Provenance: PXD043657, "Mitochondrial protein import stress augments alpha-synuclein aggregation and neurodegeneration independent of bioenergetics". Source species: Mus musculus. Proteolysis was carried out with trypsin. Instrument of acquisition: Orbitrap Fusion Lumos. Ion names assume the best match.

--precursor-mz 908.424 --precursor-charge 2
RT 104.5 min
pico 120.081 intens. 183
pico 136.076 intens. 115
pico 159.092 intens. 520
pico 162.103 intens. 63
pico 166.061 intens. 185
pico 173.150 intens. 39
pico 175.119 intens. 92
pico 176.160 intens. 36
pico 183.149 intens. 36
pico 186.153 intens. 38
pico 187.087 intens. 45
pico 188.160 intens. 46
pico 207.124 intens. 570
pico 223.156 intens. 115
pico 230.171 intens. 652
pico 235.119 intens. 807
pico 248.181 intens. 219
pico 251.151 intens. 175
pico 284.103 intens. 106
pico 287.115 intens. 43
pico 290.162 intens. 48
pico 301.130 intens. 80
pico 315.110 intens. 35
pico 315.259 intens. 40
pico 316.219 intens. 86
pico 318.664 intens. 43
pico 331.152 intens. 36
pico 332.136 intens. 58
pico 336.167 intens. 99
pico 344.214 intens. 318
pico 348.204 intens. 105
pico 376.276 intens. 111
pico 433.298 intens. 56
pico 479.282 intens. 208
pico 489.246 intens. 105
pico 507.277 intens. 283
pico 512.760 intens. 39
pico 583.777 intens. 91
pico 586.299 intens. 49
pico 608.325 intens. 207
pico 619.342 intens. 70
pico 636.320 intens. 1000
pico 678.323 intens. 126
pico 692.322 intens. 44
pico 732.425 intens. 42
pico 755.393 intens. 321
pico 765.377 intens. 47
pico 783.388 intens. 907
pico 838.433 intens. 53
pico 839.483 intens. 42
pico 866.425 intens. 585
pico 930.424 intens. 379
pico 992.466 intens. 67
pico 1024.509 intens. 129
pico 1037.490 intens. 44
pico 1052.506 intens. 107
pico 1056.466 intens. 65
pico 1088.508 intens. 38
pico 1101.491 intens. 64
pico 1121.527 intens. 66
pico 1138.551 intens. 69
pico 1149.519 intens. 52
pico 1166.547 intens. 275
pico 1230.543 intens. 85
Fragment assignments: 120.08 immonium F, 136.08 immonium Y, 159.09 immonium W, 207.12 PH-CO internal, 223.16 HL-CO internal, 230.17 tag ion, 235.12 PH internal, 251.15 HL internal, 301.13 WN internal, 316.22 a1, 344.21 b1, 348.20 PHL internal, 479.28 a2, 489.25 y4, 507.28 b2, 586.30 y5, 608.33 a3, 636.32 b3, 755.39 a4, 765.38 b4-H2O, 783.39 b4, 866.43 b5-CH4SO, 930.42 b5, 1052.51 b6-CH4SO, 1166.55 b7-CH4SO, 1230.54 b7
Proposed sequence: [TMT6plex]-NYEFM[Oxidation]WNPHLGY - 99%
Modifications: a TMT 6/10/11-plex tag on the N-terminus and oxidation on M5; Formula: C83[13C]4H115N18[15N]O22S; From protein: Creatine kinase B-type (Ckb, Q04447); Protein's organism: Mus musculus; Observed mass: 1814.833 Da; Specificity: one end was not made by the enzyme; Stretches of unproven order: W6-N7, H9-Y12